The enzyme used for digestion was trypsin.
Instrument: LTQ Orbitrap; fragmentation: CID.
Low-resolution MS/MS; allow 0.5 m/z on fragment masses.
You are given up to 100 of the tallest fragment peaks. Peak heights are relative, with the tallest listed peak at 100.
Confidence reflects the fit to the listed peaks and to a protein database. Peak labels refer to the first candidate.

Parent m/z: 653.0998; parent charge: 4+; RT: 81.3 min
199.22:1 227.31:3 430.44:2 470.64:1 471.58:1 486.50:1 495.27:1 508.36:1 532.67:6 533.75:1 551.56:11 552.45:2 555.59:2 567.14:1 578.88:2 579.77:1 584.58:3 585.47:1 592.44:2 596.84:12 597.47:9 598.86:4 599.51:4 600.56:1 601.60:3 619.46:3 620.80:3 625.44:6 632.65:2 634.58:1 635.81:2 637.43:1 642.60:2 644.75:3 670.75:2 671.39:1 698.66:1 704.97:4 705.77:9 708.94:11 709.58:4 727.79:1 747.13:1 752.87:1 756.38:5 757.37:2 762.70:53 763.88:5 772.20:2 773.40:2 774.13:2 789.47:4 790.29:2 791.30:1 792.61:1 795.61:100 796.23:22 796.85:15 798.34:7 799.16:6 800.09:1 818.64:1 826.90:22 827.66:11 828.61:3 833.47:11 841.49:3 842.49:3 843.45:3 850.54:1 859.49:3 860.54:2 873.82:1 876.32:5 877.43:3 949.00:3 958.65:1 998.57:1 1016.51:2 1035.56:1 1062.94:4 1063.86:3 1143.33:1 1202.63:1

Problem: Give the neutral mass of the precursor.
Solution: Neutral mass = 4 × (m/z − 1.00728) = 2608.370 Da.

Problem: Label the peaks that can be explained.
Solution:
598.86  y10 2+
704.97  y12 2+ +VL
551.56  y14 3+ +GW
876.32  y15 2+ +V
584.58  y15 3+
708.94  y20 3+
227.31  b2 +IL
859.49  b9
841.49  b9-H2O
826.90  y14 2+ or y23-H2O 3+
860.54  b9 isotope

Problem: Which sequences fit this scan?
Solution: ILVC(cam)GGDGSVGWVLSEIDKLNLHK (prob. 0.99)

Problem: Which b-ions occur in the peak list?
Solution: b2 and b9.

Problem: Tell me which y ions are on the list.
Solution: y10, y12, y14, y15 and y20.

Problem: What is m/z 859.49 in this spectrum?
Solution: Peak m/z 859.49 -> b9: the first 9 residues (ILVCGGDGS), charge 1+.

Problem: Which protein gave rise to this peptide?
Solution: Diacylglycerol kinase eta (Dgkh, D3YXJ0), residues 382 to 405.